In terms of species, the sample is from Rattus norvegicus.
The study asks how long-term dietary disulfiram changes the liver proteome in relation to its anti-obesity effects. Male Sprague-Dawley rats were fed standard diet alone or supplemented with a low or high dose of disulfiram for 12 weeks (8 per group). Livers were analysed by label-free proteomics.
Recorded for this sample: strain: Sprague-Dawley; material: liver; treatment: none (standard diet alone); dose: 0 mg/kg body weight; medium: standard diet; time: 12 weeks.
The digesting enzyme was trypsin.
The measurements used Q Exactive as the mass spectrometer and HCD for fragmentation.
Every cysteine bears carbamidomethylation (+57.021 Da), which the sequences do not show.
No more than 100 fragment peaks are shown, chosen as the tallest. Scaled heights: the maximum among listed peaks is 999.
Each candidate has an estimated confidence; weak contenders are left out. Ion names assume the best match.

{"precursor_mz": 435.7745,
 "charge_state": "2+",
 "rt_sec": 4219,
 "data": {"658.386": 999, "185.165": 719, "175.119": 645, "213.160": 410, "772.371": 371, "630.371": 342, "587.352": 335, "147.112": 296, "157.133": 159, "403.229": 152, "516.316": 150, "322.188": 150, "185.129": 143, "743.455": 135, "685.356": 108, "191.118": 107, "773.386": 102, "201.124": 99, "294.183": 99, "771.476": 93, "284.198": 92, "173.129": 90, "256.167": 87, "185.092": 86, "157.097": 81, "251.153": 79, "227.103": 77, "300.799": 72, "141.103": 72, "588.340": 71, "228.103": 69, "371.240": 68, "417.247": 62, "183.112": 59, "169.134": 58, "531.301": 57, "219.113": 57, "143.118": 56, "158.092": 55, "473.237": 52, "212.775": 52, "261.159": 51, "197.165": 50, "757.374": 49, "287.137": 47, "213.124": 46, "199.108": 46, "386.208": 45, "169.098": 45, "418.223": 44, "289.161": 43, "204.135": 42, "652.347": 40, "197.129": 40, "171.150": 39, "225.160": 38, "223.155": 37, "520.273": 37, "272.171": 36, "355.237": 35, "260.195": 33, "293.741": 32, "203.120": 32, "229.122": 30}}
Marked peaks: int LA-CO (157.133); y1-NH3 (158.092); y1 (175.119); int LA (185.129); a2 (185.165); b2 (213.160); int LAA (256.167); b3 (284.198); y2-NH3 (287.137); y5++ (294.183); b4 (355.237); y3-NH3 (386.208); y3 (403.229); y4 (516.316); y5 (587.352); y6 (658.386); y7 (771.476)
Top candidate: VLAAIVER 0.99
Modifications: none
Elemental formula: C39H71N11O11
Monoisotopic mass: 869.5335 Da
Precursor mass error: +1.1 ppm
Intensity explained: 53%
Cleavages seen: 6 of 7
Source protein: Phosphoacetylglucosamine mutase (Pgm3, A6I1U8)
Protein's organism: Rattus norvegicus
Measured neutral mass: 869.534 Da
Residues whose order the peaks leave open: V6-E7